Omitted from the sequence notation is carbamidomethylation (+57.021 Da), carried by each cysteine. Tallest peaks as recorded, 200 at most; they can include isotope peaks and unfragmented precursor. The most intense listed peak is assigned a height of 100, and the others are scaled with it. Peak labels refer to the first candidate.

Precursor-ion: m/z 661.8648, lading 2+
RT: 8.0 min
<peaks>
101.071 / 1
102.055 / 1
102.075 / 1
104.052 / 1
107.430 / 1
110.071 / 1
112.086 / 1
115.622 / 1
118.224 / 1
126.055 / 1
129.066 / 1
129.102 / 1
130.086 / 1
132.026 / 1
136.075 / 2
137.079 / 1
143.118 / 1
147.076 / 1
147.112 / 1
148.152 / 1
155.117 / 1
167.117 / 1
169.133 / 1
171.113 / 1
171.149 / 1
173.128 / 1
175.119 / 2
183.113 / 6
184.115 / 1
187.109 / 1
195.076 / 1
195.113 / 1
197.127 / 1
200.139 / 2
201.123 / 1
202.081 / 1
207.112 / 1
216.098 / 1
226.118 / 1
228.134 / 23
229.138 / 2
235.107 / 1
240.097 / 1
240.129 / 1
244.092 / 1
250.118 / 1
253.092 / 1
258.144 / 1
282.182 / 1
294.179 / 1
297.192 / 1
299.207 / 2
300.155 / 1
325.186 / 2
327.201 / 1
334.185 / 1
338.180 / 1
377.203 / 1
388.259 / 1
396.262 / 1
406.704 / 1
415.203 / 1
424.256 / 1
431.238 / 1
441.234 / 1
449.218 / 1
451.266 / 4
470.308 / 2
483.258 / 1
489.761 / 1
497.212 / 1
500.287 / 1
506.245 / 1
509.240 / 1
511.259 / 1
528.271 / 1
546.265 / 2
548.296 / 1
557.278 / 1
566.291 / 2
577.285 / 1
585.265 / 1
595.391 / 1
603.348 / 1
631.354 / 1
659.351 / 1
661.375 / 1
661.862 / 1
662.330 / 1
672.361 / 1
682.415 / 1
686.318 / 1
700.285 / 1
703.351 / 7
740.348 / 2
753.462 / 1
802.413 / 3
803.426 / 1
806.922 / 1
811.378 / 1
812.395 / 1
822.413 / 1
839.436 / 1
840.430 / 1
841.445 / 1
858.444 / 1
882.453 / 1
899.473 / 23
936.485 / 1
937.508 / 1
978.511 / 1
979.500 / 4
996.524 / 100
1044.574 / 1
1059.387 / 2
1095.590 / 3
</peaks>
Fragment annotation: 175.119 [y1], 338.180 [y2], 451.266 [y3], 566.291 [y4], 703.351 [y5], 802.413 [y6], 899.473 [y7], 996.524 [y8], 1095.590 [y9], 548.296 [y9²⁺], 129.066 [b2], 228.134 [b3], 327.201 [b4], 424.256 [b5], 686.318 [y5-NH3], 882.453 [y7-NH3], 441.234 [y7-H2O²⁺], 978.511 [y8-H2O], 979.500 [y8-NH3], 489.761 [y8-H2O²⁺], 101.071 [a2], 200.139 [a3], 299.207 [a4], 396.262 [a5], 661.862 [p²⁺], 143.118 [int AV-CO], 167.117 [int PP-CO], 169.133 [int VP-CO], 171.113 [int AV], 195.113 [int PP], 197.127 [int VP], 253.092 [int HD], 294.179 [int VPP], 334.185 [int PVH], 431.238 [int PPVH], 546.265 [int PPVHD], 659.351 [int PPVHDI], 110.071 [H immonium], 112.086 [R-NH3 immonium], 136.075 [Y immonium], 102.075 [a2 iso1], 137.079 [Y immonium iso1], 229.138 [b3 iso1]
Proposed peptide: GAVVPPVHDIYR (very strong, 99%)
Molecular formula: C61H95N17O16
Error: +0.6 ppm
Cleavages seen: 10 of 11
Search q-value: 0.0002
Neutral mass: 1321.715 Da

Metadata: Recorded for this sample: material: cells. Protease: trypsin. Spectra from Orbitrap Fusion Lumos.